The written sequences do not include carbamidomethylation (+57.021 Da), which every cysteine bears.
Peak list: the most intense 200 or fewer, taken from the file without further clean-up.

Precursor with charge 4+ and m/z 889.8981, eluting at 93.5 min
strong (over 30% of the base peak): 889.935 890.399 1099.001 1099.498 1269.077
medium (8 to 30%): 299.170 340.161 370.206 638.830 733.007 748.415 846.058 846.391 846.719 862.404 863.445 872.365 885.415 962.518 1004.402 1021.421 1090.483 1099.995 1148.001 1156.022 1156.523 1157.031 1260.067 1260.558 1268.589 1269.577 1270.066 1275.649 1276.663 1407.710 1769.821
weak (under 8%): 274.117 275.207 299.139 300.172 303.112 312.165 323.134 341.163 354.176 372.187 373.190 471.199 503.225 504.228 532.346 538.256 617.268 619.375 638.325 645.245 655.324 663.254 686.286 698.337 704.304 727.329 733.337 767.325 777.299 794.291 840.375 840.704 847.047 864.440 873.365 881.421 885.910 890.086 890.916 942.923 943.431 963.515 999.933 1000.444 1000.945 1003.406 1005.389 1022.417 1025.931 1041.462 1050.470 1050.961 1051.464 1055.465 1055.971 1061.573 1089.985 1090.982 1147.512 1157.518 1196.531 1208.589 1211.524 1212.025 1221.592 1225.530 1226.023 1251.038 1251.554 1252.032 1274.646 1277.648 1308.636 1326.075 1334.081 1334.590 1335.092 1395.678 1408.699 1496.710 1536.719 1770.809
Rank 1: NIAACSSWMPQNPTNDGSETSSCVVDESEKKK (prob. 99%)
Calculated monoisotopic mass: 3555.5552 Da
Explained intensity: 57%
Bond coverage: 23 of 31
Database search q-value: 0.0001
Neutral mass: 3555.563 Da
Stretches of unproven order: N1-A3, C5-S6, P10-Q11, G17-E19, E29-K30
Assigned peaks:
* 274.117 = internal SW
* 275.207 = y(2)
* 299.170 = b(3)
* 300.172 = b(3) iso1
* 303.112 = internal AAC
* 340.161 = internal PQN
* 341.163 = internal PQN iso1
* 370.206 = b(4)
* 471.199 = internal MPQN
* 532.346 = y(4)
* 538.256 = internal PQNPT
* 617.268 = b(6)
* 619.375 = y(5)
* 686.286 = b(7)-H2O
* 698.337 = y(12)^2
* 704.304 = b(7)
* 733.007 = y(20)^3
* 733.337 = y(20)^3 iso1
* 748.415 = y(6)
* 846.058 = y(23)^3
* 846.391 = y(23)^3 iso1
* 846.719 = y(23)^3 iso2
* 847.047 = y(23)^3 iso3
* 863.445 = y(7)
* 872.365 = b(8)-H2O
* 873.365 = b(8)-H2O iso1
* 885.415 = y(16)^2
* 885.910 = y(16)^2 iso1
* 942.923 = y(17)^2
* 943.431 = y(17)^2 iso1
* 962.518 = y(8)
* 963.515 = y(8) iso1
* 999.933 = y(18)^2
* 1003.406 = b(9)-H2O
* 1004.402 = b(9)-NH3
* 1021.421 = b(9)
* 1022.417 = b(9) iso1
* 1041.462 = y(19)-H2O^2
* 1050.470 = y(19)^2
* 1061.573 = y(9)
* 1089.985 = y(20)-H2O^2
* 1090.483 = y(20)-H2O^2 iso1
* 1090.982 = y(20)-H2O^2 iso2
* 1099.001 = y(20)^2
* 1099.498 = y(20)^2 iso1
* 1099.995 = y(20)^2 iso2
* 1147.512 = y(21)-NH3^2
* 1156.022 = y(21)^2
* 1156.523 = y(21)^2 iso1
* 1157.031 = y(21)^2 iso2
* 1211.524 = y(22)-NH3^2
* 1212.025 = y(22)-NH3^2 iso1
* 1221.592 = y(10)
* 1260.067 = y(23)-NH3^2
* 1260.558 = y(23)-NH3^2 iso1
* 1268.589 = y(23)^2
* 1308.636 = y(11)
* 1334.081 = y(24)^2
* 1334.590 = y(24)^2 iso1
* 1335.092 = y(24)^2 iso2
* 1395.678 = y(12)
* 1496.710 = y(13)
* 1769.821 = y(16)

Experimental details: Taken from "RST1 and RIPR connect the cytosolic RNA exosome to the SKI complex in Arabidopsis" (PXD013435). Sample: Arabidopsis thaliana. Flower buds lysed in Tris/NaCl/Triton buffer; anti-GFP (or anti-HA control) magnetic microbead IP on MACS columns; on-bead elution, trypsin digestion; nanoLC-MS/MS on EASY-nLC 1000 with Q Exactive Plus. Protease used: trypsin.